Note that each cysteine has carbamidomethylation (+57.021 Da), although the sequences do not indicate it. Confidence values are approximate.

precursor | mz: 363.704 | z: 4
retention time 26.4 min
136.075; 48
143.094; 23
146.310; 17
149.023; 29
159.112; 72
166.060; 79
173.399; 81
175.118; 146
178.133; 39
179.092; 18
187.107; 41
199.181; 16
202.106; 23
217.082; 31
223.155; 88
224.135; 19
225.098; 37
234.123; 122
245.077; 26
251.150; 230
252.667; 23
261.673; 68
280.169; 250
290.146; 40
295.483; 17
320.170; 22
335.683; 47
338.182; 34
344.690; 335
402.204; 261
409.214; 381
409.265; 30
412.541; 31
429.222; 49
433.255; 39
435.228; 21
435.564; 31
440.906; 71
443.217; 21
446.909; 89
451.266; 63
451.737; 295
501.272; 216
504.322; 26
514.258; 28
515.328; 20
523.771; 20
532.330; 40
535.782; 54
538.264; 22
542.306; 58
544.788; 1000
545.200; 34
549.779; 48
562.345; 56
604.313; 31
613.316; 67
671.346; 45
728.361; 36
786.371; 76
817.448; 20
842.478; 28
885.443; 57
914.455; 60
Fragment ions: 175.118 [y1]; 290.146 [y2]; 280.169 [y4++]; 344.690 [y5++]; 402.204 [y6++]; 451.737 [y7++]; 501.272 [y8++]; 544.788 [y9++]; 613.316 [y10++]; 409.214 [y10+++]; 446.909 [y11+++]; 451.266 [b4]; 429.222 [y3-NH3]; 542.306 [y4-NH3]; 671.346 [y5-NH3]; 335.683 [y5-H2O++]; 786.371 [y6-NH3]; 885.443 [y7-NH3]; 535.782 [y9-H2O++]; 604.313 [y10-H2O++]; 433.255 [b4-H2O]; 199.181 [a2]; 159.112 [internal SV-CO]; 187.107 [internal SV]; 217.082 [internal DE-CO]; 223.155 [internal LH-CO]; 225.098 [internal HS]; 245.077 [internal DE]; 251.150 [internal LH]; 320.170 [internal LHS-H2O]; 338.182 [internal LHS]; 514.258 [internal DELR]
Candidate: LLHSVVDELRDR
Estimated probability: 0.99
Calculated monoisotopic mass: 1450.7892 Da
Bonds covered: 10 of 11
Taxon: Ferrimicrobium acidiphilum
Precursor neutral mass: 1450.787 Da

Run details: Organism of origin: Ferrimicrobium acidiphilum DSM 19497. The sample: run type: fraction series; strain: DSM 19497; material: cells; fraction: basic reverse phase fraction 11. Digestion enzyme: trypsin. Instrument and fragmentation method: Orbitrap Fusion, HCD.